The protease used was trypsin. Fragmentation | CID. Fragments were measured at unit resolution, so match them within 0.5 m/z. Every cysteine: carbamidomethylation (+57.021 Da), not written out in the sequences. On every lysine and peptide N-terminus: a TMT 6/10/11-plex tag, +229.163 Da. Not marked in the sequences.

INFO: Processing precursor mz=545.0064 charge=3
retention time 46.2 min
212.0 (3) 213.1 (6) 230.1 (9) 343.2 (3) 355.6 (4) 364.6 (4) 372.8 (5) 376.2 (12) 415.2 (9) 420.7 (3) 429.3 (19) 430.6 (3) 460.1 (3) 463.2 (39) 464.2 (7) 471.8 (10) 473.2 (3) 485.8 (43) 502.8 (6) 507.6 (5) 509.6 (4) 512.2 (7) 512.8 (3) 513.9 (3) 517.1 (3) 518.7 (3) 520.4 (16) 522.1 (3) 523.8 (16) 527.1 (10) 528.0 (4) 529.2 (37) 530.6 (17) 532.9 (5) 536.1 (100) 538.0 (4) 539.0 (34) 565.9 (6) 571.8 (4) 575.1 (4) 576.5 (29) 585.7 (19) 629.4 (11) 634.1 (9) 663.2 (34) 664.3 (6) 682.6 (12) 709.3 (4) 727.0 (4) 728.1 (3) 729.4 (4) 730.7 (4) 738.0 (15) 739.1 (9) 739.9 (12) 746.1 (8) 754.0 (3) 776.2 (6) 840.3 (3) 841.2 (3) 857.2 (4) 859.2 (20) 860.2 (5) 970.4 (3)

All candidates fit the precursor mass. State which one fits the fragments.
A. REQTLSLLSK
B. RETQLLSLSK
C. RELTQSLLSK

Selected: B, RETQLLSLSK. Ion matches (b and y): 11 for A, 14 for B and 11 for C.

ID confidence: 0.99
Interpreted peaks: {"376.2": "y1", "463.2": "y2", "663.2": "y4", "429.3": "b5 2+", "970.4": "b6", "485.8": "b6 2+", "529.2": "b7 2+", "585.7": "b8 2+", "629.4": "b9 2+", "520.4": "b7-H2O 2+", "539.0": "parent-H2O 3+", "464.2": "y2 isotope", "664.3": "y4 isotope"}